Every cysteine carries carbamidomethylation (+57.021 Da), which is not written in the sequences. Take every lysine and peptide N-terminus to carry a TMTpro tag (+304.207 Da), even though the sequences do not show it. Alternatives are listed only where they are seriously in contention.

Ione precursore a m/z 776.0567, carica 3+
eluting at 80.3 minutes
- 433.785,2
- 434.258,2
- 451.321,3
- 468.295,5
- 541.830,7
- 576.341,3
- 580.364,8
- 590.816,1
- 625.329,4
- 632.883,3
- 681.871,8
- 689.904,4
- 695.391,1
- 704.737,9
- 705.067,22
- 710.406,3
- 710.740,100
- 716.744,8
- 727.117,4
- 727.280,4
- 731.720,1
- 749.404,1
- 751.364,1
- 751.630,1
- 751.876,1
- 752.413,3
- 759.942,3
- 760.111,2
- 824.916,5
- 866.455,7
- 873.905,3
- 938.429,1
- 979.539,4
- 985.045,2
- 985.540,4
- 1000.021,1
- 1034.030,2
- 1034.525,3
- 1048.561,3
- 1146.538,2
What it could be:
  EKS(+79.97)FS(+79.97)INGDEK (confidence 0.99)
Mods: phosphorylation on S3 and phosphorylation on S5
Precursor mass error: +0.3 ppm
Intensity explained: 27%
Backbone bonds with an ion: 9 of 10
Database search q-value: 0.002
Protein: Rhomboid-like protease (PF3D7_0506900, Q8I433)
Species: Plasmodium falciparum
Observed mass: 2325.148 Da
Stretches of unproven order: S3-F4
Peak assignments: 451.321 [y1], 580.364 [y2], 695.391 [y3], 752.413 [y4], 866.455 [y5], 979.539 [y6], 1146.538 [y7], 434.258 [b1], 433.785 [b2++], 590.816 [b4++], 873.905 [b9++], 938.429 [b10++], 1048.561 [y7-H3PO4], 468.295 [b3-H3PO4++], 541.830 [b4-H3PO4++], 625.329 [b5-H3PO4++], 681.871 [b6-H3PO4++], 824.916 [b9-H3PO4++]

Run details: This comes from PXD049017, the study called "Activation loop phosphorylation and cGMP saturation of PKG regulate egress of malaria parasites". The sample originates from Plasmodium falciparum 3D7. Experimental condition: strain: 3D7; material: schizonts; treatment: compound 2 for 2 h then washout for 15 min; extract: phosphopeptides (SMOAC TiO2 and Fe-NTA), high pH reversed-phase fraction; tmt mix: PKG-GFP control, pkg T695A and pkg T695E lines (rapamycin treated), 3 biological x 2 technical replicates; fraction: 4. Digestion was done with trypsin. Fragment spectra were generated by CID and measured on Orbitrap Eclipse.